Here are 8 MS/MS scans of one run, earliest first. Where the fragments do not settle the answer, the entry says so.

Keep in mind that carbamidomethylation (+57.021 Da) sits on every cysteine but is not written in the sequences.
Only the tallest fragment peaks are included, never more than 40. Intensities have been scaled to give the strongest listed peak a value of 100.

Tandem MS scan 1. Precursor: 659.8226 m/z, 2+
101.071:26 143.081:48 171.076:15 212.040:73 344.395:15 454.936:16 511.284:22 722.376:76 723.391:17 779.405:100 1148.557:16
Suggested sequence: GP[Oxidation]SGPQGPGGPP[Oxidation]GPK
Certainty: 35%
Could also be: -
Fragment annotation:
101.071 26 immonium Q
143.081 48 a2
171.076 15 b2
212.040 73 none
344.395 15 none
454.936 16 none
511.284 22 y5
722.376 76 y8
723.391 17 none
779.405 100 y9
1148.557 16 y13

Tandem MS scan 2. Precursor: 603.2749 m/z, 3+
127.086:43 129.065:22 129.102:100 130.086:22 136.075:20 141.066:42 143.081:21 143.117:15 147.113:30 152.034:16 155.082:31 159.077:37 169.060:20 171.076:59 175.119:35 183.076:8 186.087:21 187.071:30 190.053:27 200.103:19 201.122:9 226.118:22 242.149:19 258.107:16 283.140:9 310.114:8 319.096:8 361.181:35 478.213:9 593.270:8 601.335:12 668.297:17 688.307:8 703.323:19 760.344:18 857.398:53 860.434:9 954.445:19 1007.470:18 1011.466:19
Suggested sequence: GEP[Oxidation]GSAGPQGPPGPSGEEGK
Certainty: 35%
Could also be: -
Fragment annotation:
127.086 43 none
129.065 22 none
129.102 100 y1-H2O
130.086 22 y1-NH3
136.075 20 none
141.066 42 none
143.081 21 none
143.117 15 none
147.113 30 y1
152.034 16 none
155.082 31 none
159.077 37 a2
169.060 20 b2-H2O
171.076 59 none
175.119 35 none
183.076 8 none
186.087 21 none
187.071 30 b2
190.053 27 none
200.103 19 none
201.122 9 none
226.118 22 internal AGP
242.149 19 none
258.107 16 internal P[Oxidation]GS
283.140 9 internal GPQ
310.114 8 none
319.096 8 none
361.181 35 none
478.213 9 none
593.270 8 none
601.335 12 none
668.297 17 none
688.307 8 none
703.323 19 y7
760.344 18 y8
857.398 53 y9
860.434 9 none
954.445 19 y10
1007.470 18 none
1011.466 19 y11

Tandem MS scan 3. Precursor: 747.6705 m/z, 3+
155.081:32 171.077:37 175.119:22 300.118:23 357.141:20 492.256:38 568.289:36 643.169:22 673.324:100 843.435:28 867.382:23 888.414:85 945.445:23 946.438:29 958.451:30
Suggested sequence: RGP[Oxidation]P[Oxidation]GAP[Oxidation]GEM[Oxidation]GPQGPP[Oxidation]GEP[Oxidation]GFR
Certainty: 25%
Could also be: RGP[Oxidation]P[Oxidation]GAP[Oxidation]GEMGP[Oxidation]QGPP[Oxidation]GEP[Oxidation]GFR - 10%
Too few site-determining ions to place the modification firmly.
Fragment annotation for the first candidate:
155.081 32 internal GP
171.077 37 internal GP[Oxidation]
175.119 22 y1
300.118 23 internal P[Oxidation]GE
357.141 20 internal GEP[Oxidation]G
492.256 38 y4
568.289 36 b6
643.169 22 none
673.324 100 none
843.435 28 none
867.382 23 b9
888.414 85 y8
945.445 23 y9
946.438 29 none
958.451 30 none

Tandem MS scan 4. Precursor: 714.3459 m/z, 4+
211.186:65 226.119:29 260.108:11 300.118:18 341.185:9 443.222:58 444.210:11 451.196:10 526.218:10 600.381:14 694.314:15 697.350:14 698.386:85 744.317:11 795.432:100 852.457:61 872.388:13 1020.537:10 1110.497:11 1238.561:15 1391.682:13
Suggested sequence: GAP[Oxidation]GEKGEGGP[Oxidation]P[Oxidation]GVAGPP[Oxidation]GGSGPAGPP[Oxidation]GPQGVK
Certainty: 35%
Could also be: -
Fragment annotation:
211.186 65 none
226.119 29 internal PQ
260.108 11 none
300.118 18 internal P[Oxidation]GE
341.185 9 y7-NH3++
443.222 58 none
444.210 11 internal EKGE
451.196 10 none
526.218 10 none
600.381 14 none
694.314 15 none
697.350 14 none
698.386 85 y7
744.317 11 none
795.432 100 y8
852.457 61 y9
872.388 13 none
1020.537 10 y11
1110.497 11 none
1238.561 15 b14
1391.682 13 y16

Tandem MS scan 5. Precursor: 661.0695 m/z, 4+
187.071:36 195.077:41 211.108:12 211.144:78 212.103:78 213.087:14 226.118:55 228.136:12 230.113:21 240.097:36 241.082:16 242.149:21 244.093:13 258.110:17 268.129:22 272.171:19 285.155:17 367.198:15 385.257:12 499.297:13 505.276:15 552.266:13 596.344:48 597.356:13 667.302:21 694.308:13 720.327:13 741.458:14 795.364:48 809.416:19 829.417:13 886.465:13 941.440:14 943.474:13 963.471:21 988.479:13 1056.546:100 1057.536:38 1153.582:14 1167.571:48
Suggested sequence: GEGGPP[Oxidation]GVAGPP[Oxidation]GGSGPAGPP[Oxidation]GP[Oxidation]QGVKGER
Certainty: 30%
Could also be: -
Fragment annotation:
187.071 36 b2
195.077 41 none
211.108 12 none
211.144 78 none
212.103 78 internal GGP
213.087 14 none
226.118 55 internal AGP
228.136 12 internal GVA
230.113 21 none
240.097 36 none
241.082 16 none
242.149 21 none
244.093 13 b3
258.110 17 none
268.129 22 internal GPP[Oxidation]
272.171 19 none
285.155 17 internal QGV
367.198 15 internal PP[Oxidation]GV
385.257 12 none
499.297 13 none
505.276 15 none
552.266 13 none
596.344 48 none
597.356 13 none
667.302 21 b8
694.308 13 none
720.327 13 b9-H2O
741.458 14 none
795.364 48 b10
809.416 19 none
829.417 13 none
886.465 13 y8
941.440 14 none
943.474 13 y21-H2O++
963.471 21 none
988.479 13 none
1056.546 100 y10
1057.536 38 none
1153.582 14 y11
1167.571 48 none

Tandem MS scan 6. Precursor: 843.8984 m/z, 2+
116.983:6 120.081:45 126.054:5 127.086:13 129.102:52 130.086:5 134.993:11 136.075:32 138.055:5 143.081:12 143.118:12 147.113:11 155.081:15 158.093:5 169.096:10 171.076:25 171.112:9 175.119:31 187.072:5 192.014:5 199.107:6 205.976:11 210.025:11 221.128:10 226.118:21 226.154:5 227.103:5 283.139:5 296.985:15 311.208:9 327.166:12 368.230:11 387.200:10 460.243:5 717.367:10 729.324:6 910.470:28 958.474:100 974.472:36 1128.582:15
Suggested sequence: GEMGP[Oxidation]AGIP[Oxidation]GAP[Oxidation]GLMGAR
Certainty: 25%
Could also be: GEM[Oxidation]GPAGIP[Oxidation]GAP[Oxidation]GLMGAR - 10%
Too few site-determining ions to place the modification firmly.
Fragment annotation for the first candidate:
116.983 6 none
120.081 45 none
126.054 5 none
127.086 13 none
129.102 52 none
130.086 5 none
134.993 11 none
136.075 32 none
138.055 5 none
143.081 12 none
143.118 12 none
147.113 11 none
155.081 15 none
158.093 5 y1-NH3
169.096 10 none
171.076 25 none
171.112 9 none
175.119 31 y1
187.072 5 b2
192.014 5 none
199.107 6 none
205.976 11 none
210.025 11 none
221.128 10 none
226.118 21 none
226.154 5 none
227.103 5 none
283.139 5 none
296.985 15 none
311.208 9 none
327.166 12 none
368.230 11 none
387.200 10 none
460.243 5 none
717.367 10 y7
729.324 6 b8
910.470 28 none
958.474 100 y10
974.472 36 none
1128.582 15 y12

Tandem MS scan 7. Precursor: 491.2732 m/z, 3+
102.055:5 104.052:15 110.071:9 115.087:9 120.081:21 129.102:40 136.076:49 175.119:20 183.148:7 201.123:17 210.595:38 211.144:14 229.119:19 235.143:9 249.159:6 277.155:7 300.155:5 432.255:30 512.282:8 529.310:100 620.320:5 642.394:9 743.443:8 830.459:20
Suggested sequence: VEAAQN[Deamidated]LTLPGSLR via the M+2 peak
Certainty: 75%
Could also be: VEAAQ[Deamidated]NLTLPGSLR via the M+2 peak - 15%
Fragment annotation for the first candidate:
102.055 5 immonium E
104.052 15 none
110.071 9 none
115.087 9 none
120.081 21 none
129.102 40 none
136.076 49 none
175.119 20 y1
183.148 7 internal LP-CO
201.123 17 a2
210.595 38 none
211.144 14 internal LP
229.119 19 b2
235.143 9 none
249.159 6 none
277.155 7 none
300.155 5 b3
432.255 30 y4
512.282 8 y5-NH3
529.310 100 y5
620.320 5 none
642.394 9 y6
743.443 8 y7
830.459 20 none

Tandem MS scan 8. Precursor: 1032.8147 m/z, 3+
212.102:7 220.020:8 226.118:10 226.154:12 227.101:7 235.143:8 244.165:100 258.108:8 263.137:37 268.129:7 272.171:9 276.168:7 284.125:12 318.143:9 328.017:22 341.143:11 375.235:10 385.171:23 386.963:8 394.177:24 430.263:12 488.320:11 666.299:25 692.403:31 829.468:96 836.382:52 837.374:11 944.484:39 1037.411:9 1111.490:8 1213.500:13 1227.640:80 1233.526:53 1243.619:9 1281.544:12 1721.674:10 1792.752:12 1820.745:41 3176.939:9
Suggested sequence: GFP[Oxidation]GP[Oxidation]P[Oxidation]GPDGLP[Oxidation]GSM[Oxidation]GPP[Oxidation]GTPSVDHGFLVTR
Certainty: 15%
Could also be: GFP[Oxidation]GPP[Oxidation]GP[Oxidation]DGLP[Oxidation]GSM[Oxidation]GPP[Oxidation]GTPSVDHGFLVTR - 15%; GFP[Oxidation]GP[Oxidation]P[Oxidation]GP[Oxidation]DGLP[Oxidation]GSMGPP[Oxidation]GTPSVDHGFLVTR - 5%
Too few site-determining ions to place the modification firmly.
Fragment annotation for the first candidate:
212.102 7 none
220.020 8 none
226.118 10 none
226.154 12 none
227.101 7 none
235.143 8 none
244.165 100 none
258.108 8 internal P[Oxidation]GS
263.137 37 none
268.129 7 internal P[Oxidation]GP
272.171 9 none
276.168 7 y2
284.125 12 internal P[Oxidation]GP[Oxidation]
318.143 9 b3
328.017 22 none
341.143 11 internal GP[Oxidation]P[Oxidation]G
375.235 10 y3
385.171 23 none
386.963 8 none
394.177 24 none
430.263 12 none
488.320 11 y4
666.299 25 none
692.403 31 y6
829.468 96 y7
836.382 52 none
837.374 11 none
944.484 39 y8
1037.411 9 none
1111.490 8 none
1213.500 13 none
1227.640 80 y11
1233.526 53 none
1243.619 9 none
1281.544 12 none
1721.674 10 none
1792.752 12 none
1820.745 41 none
3176.939 9 none

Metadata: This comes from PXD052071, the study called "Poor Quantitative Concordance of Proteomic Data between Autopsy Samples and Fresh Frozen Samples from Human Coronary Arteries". The sample originates from Homo sapiens. Sample details: material: left anterior descending coronary artery, distal segment. Proteolysis was carried out with trypsin. Measured on Q Exactive HF (HCD).